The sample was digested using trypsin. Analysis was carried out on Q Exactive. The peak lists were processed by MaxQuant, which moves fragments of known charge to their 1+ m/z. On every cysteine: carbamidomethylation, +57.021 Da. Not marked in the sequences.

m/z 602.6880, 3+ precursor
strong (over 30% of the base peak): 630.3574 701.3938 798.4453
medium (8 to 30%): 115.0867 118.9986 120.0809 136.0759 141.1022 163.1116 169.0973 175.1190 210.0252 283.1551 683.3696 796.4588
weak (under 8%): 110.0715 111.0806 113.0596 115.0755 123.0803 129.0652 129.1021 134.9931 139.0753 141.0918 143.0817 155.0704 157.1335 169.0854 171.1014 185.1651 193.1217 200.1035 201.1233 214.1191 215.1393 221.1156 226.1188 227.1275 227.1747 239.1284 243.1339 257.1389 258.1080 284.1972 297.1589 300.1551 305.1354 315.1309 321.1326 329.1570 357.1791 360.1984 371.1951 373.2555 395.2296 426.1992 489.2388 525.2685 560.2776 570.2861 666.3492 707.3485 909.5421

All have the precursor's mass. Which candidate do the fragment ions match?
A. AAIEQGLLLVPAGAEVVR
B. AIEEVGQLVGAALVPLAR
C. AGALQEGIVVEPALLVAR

A, i.e. AAIEQGLLLVPAGAEVVR. Count of matched b and y ions: 10 for A, 1 for B and 4 for C.

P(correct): 99%
Assigned peaks: 175.1190: y1; 373.2555: y3; 630.3574: y6; 701.3938: y7; 798.4453: y8; 143.0817: b2; 570.2861: b6; 683.3696: b7; 796.4588: b8; 909.5421: b9; 666.3492: b7-NH3; 115.0867: a2; 129.0652: int AG; 141.1022: int PA-CO; 169.0973: int PA; 200.1035: int AGA; 215.1393: int IE-CO; 226.1188: int PAG; 227.1747: int LL; 243.1339: int IE; 258.1080: int EQ; 284.1972: int GLL; 300.1551: int AEV; 315.1309: int EQG; 357.1791: int GAEV; 371.1951: int IEQ; 426.1992: int PAGAE; 525.2685: int PAGAEV